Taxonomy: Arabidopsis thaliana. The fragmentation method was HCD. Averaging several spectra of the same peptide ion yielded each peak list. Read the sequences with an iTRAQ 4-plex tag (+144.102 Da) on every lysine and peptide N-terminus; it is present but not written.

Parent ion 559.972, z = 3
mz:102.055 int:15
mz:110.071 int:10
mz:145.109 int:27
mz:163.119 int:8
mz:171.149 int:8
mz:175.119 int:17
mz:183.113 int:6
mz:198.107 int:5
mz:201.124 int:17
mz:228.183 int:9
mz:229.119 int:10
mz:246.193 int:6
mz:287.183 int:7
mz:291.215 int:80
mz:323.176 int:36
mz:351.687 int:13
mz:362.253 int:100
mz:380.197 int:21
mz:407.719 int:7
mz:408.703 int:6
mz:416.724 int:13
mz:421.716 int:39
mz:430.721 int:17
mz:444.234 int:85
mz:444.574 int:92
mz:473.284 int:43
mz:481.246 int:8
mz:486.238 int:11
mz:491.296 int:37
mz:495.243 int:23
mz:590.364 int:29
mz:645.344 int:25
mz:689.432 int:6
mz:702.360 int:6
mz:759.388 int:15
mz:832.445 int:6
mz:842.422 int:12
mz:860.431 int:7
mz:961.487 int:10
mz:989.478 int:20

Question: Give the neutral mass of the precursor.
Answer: Taking the proton mass 1.00728 off the m/z and then multiplying by 3 gives 1676.894 Da.

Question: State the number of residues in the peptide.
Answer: A total of 13 residues.

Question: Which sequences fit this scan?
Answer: RTQDGGTEVVEAK
How sure: 0.99
Next best: none

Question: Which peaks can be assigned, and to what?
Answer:
291.215	y1+
362.253	y2+
491.296	y3+
590.364	y4+
689.432	y5+
645.344	b4+
323.176	b4++
702.360	b5+
351.687	b5++
759.388	b6+
380.197	b6++
860.431	b7+
430.721	b7++
989.478	b8+
495.243	b8++
473.284	y3-H2O+
842.422	b7-H2O+
421.716	b7-H2O++
486.238	b8-H2O++
832.445	a7+
961.487	a8+
201.124	int(EV-CO)
229.119	int(EV)
102.055	imm(E)
145.109	tag ion

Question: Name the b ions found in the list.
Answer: b4, b5, b6, b7 and b8.

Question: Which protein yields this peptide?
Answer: Malate dehydrogenase 1, mitochondrial (At1g53240, Q9ZP06), residues 234 to 246; it is shared, with other genes numbering 1.

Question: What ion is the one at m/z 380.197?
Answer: At m/z 380.197 the ion is b6++, which denotes the first 6 residues (RTQDGG), charge 2+.

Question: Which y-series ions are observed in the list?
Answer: y1, y2, y3, y4 and y5.